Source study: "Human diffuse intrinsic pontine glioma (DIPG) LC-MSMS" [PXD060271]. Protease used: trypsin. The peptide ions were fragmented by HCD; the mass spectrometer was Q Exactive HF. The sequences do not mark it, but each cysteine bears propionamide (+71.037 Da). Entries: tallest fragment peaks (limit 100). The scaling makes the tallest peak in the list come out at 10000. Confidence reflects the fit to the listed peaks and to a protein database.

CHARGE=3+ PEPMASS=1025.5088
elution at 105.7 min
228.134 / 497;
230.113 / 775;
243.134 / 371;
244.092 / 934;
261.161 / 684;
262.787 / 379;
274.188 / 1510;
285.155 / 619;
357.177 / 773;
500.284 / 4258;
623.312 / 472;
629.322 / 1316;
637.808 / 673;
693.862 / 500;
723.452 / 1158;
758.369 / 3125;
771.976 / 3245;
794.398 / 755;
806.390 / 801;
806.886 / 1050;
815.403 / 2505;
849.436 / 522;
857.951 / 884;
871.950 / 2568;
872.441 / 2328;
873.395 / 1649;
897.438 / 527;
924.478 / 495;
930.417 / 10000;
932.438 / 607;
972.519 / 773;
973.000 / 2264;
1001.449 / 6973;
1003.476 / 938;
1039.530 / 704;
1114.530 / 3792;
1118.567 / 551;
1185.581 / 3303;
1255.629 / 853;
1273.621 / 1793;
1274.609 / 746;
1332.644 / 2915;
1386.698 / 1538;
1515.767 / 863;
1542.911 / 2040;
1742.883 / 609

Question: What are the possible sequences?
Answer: TQALM(+15.99)LHIDSFIENLFALAGDEEPEVR
P(correct): 99%

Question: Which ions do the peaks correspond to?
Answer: {"int(NL)": 228.134, "b2": 230.113, "int(IE)": 243.134, "int(EN)": 244.092, "int(FI)": 261.161, "y2": 274.188, "int(IEN)": 357.177, "y4": 500.284, "y5": 629.322, "b12++": 693.862, "y6": 758.369, "b7-NH3": 794.398, "b14-H2O++": 806.390, "b14-NH3++": 806.886, "b14++": 815.403, "b15++": 871.950, "y7": 873.395, "y8": 930.417, "y9": 1001.449, "b9": 1039.530, "y10": 1114.530, "y11": 1185.581, "b11-H2O": 1255.629, "b11": 1273.621, "y12": 1332.644, "b12": 1386.698, "b13": 1515.767, "b15": 1742.883}